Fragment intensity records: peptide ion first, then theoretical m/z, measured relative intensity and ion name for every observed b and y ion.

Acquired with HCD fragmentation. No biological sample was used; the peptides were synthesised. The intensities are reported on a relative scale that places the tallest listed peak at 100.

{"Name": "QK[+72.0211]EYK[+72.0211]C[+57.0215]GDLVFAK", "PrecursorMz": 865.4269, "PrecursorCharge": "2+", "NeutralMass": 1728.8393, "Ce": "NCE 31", "Mz": [147.1128,218.1499,329.1819,365.2183,375.2133,458.2245,464.2867,519.7317,577.3708,621.2878,633.7872,636.8183,692.3978,749.4192,756.8556,821.4039,909.4499,981.4346,1038.4561,1266.5671], "I": [55,75,56,100,1,31,33,4,32,12,8,1,8,40,1,7,1,1,2,1], "label": ["y1","y2","b2","y3","y7^2","b3","y4","b7^2","y5","b4","b9^2","y10^2","y6","y7","b11^2","b5","y8","b6","b7","b9"]}

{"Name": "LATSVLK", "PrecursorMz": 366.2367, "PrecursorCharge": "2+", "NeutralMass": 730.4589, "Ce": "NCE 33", "Mz": [147.1128,185.1284,260.1969,359.2653,446.2973,472.2766,547.3450,618.3821], "I": [58,34,100,18,20,6,51,67], "label": ["y1","b2","y2","y3","y4","b5","y5","y6"]}

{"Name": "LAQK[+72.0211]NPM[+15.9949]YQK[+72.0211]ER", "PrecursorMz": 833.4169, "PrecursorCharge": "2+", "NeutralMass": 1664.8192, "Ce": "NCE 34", "Mz": [175.1190,185.1284,304.1616,313.1870,504.2776,513.3031,520.2475,577.2690,627.3461,632.3362,741.3563,795.3995,942.4349,1039.4877,1153.5306,1353.6467,1552.7424], "I": [61,16,12,22,16,16,22,3,5,23,3,33,8,100,45,17,3], "label": ["y1","b2","y2","b3","y3","b4","y7^2","y8^2","b5","y4","y10^2","y5","y6","y7","y8","y9","y11"]}

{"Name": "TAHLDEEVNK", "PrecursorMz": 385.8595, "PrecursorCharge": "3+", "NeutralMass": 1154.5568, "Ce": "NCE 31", "Mz": [131.0815,147.1128,155.5791,173.0921,180.6157,261.1557,269.6346,309.6583,310.1510,360.2242,398.6772,423.2350,489.2667,492.2433,527.7618,538.2620,618.3093,667.3046,733.3363,796.3472,846.4203,895.4156], "I": [92,100,2,13,6,82,17,4,39,64,2,16,33,25,33,37,12,39,14,11,13,1], "label": ["y2^2","y1","b3^2","b2","y3^2","y2","b5^2","y5^2","b3","y3","b7^2","b4","y4","y8^2","y9^2","b5","y5","b6","y6","b7","y7","b8"]}

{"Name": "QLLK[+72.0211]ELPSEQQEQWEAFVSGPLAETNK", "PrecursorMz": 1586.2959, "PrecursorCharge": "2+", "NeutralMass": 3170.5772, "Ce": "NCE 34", "Mz": [355.2340,491.2460,562.2831,684.3926,772.4199,829.4414,916.4734,1015.5419,1362.6899], "I": [100,49,49,58,74,70,78,73,53], "label": ["b3","y4","y5","b5","y7","y8","y9","y10","y13"]}